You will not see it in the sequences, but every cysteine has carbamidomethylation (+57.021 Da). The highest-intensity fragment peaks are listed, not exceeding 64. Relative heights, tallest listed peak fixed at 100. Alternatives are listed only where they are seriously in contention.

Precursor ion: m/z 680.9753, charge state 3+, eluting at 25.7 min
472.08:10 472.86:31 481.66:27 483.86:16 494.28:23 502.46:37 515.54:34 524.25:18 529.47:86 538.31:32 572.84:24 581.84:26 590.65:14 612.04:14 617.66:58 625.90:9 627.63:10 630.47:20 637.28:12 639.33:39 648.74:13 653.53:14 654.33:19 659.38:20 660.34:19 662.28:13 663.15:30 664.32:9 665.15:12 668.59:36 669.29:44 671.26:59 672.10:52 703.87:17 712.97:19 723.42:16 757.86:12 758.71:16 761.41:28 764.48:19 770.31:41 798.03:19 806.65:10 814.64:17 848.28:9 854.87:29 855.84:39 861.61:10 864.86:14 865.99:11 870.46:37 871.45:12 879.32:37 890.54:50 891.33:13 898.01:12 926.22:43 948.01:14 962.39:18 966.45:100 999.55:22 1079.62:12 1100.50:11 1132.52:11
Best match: M[Oxidation]GKIDEGNTLSDFDPEEK
Confidence in the match: confident, 99%
Mods: oxidation on M1
Elemental formula: C85H133N21O35S
Theoretical neutral mass: 2039.8994 Da
Error: +2.3 ppm
Cleavages seen: 6 of 17
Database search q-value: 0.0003
Measured neutral mass: 2039.904 Da
Annotation:
  502.46 y4
  538.31 b10++
  581.84 b11++ or y10-H2O++
  617.66 y5
  639.33 b12++
  712.97 b13++
  764.48 y6
  770.31 b14++
  879.32 y7
  962.39 b9
  966.45 y8
  1079.62 y9

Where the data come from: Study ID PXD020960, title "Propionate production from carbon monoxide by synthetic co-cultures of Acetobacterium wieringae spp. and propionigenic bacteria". Organisms in this study: Acetobacterium wieringae and Anaerotignum neopropionicum DSM 3847. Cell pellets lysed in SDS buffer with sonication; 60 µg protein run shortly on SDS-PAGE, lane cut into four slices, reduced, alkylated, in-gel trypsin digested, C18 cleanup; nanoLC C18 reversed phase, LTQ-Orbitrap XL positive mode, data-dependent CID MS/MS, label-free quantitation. Conditions of this sample: strain: Acetobacterium wieringae strain JM + Anaerotignum neopropionicum DSM 3847; material: cell pellet; treatment: carbon monoxide with 20 mM acetate; medium: basal medium with 1 mM formate, 0.1 g/L yeast extract, 20 mM acetate, CO/N2/CO2 (50:30:20) headspace; time: day 4; extract: SDS lysate, in-gel trypsin digest; fraction: gel slice 1. Proteolytic enzyme: trypsin. Fragmented by CID. Fragment masses are of low resolution, good to about 0.5 m/z.